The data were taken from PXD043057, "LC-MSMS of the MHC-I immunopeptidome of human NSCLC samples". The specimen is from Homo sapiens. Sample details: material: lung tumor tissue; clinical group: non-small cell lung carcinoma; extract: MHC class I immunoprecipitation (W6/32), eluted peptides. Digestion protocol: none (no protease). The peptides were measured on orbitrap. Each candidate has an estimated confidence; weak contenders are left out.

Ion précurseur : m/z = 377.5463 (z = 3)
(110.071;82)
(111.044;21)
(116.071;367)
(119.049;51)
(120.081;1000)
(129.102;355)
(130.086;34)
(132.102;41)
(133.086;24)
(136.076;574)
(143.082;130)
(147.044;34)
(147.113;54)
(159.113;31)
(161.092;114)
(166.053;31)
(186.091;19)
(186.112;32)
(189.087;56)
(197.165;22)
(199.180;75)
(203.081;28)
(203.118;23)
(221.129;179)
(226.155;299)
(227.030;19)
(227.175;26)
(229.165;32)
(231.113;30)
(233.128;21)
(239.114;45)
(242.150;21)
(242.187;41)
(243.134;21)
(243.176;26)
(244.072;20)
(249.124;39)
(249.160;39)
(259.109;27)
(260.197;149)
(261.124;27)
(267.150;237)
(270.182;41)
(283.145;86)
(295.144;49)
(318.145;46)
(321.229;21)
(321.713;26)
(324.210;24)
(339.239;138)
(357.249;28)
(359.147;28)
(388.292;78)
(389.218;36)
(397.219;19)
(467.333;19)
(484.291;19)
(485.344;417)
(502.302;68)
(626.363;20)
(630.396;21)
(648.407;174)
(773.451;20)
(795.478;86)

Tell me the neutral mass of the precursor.
Neutral mass = 3 × (m/z − 1.00728) = 1129.617 Da.

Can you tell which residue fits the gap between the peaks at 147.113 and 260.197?
Subtraction gives 113.084, which matches the residue mass of leucine or isoleucine (L/I) (113.084).

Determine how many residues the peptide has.
It contains 9 residues.

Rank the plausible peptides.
{"STFFYPKLK": "99%"}

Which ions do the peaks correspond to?
ion	m/z
y1	147.113
y2	260.197
y3	388.292
y4	485.344
y4++	243.176
y5	648.407
y6	795.478
b2	189.087
y1-H2O	129.102
y1-NH3	130.086
y2-H2O	242.187
y4-H2O	467.333
b3-H2O	318.145
a2	161.092
int TF-CO	221.129
int PK	226.155
int TF-H2O	231.113
int YP-CO	233.128
int TF	249.124
int YP	261.124
int FF-CO	267.150
int FF	295.144
int PKL	339.239
int YPK	389.218
int YPKL	502.302
immonium F	120.081
immonium Y	136.076

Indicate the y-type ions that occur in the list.
y1, y2, y3, y4, y5 and y6.